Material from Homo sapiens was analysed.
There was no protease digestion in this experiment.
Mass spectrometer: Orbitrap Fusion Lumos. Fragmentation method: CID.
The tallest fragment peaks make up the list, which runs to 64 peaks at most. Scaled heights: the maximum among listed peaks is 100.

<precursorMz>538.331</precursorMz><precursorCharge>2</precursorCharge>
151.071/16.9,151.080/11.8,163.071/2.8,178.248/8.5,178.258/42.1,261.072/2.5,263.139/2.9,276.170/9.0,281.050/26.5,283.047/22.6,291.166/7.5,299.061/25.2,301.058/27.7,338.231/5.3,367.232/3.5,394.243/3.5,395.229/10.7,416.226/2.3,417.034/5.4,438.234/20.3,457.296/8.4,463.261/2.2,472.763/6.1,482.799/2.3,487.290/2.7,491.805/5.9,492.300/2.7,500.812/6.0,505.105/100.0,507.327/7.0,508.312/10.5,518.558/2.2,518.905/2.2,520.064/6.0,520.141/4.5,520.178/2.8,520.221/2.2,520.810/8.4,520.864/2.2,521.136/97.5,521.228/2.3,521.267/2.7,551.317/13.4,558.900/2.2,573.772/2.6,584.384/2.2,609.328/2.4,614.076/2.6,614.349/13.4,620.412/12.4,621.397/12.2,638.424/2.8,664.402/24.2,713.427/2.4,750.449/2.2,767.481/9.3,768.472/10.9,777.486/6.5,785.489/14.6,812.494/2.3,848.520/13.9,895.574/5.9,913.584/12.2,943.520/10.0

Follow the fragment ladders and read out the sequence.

Precursor (2+) at m/z 538.331: neutral mass 1074.647 Da.

y series (read from the C-terminus; start 19.018, water plus a proton):
y2 163.071: +144.053 = a gap that fits G + S (order open)
y3 291.166: +128.095 = K
y4 438.234: +147.068 = F
y5 551.317: +113.083 = L/I
y6 664.402: +113.085 = L/I
y7 777.486: +113.084 = L/I
y8 848.520: +71.034 = A
The gap from the last y ion to the whole peptide (MH+) is 227.13, which corresponds to a gap that fits A + R, or L/I + N, or Q + V (order open)

b series read N-terminus first; origin at a proton (1.007):
b? 638.424: +637.417 = residues not identified by this step
b? 785.489: +147.065 = F
b? 913.584: +128.095 = K
Subtract the last b ion from the whole peptide (MH+, less water): 144.06 = a gap that fits G + S (order open)

These steps get as far as <227.13>ALLLFK<144.053>, leaving the gaps open. L = Leu or Ile.

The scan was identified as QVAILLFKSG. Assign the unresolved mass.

QV weighs 227.127, for the gap of 227.13.
SG weighs 144.053, for the gap of 144.053.
Its calculated mass is 1074.644 Da, and the precursor gives 1074.647.

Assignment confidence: very high, 99%
Peak labels: y2 = 163.071, y3 = 291.166, y4 = 438.234, y5 = 551.317, y6 = 664.402, y7 = 777.486, y8 = 848.520, b6 = 638.424, b7 = 785.489, b8 = 913.584, b8^2 = 457.296, b9^2 = 500.812, b4-H2O = 394.243, b4-NH3 = 395.229, b5-H2O = 507.327, b5-NH3 = 508.312, b6-H2O = 620.412, b6-NH3 = 621.397, b7-H2O = 767.481, b8-H2O = 895.574, b9-H2O^2 = 491.805, b9-NH3^2 = 492.300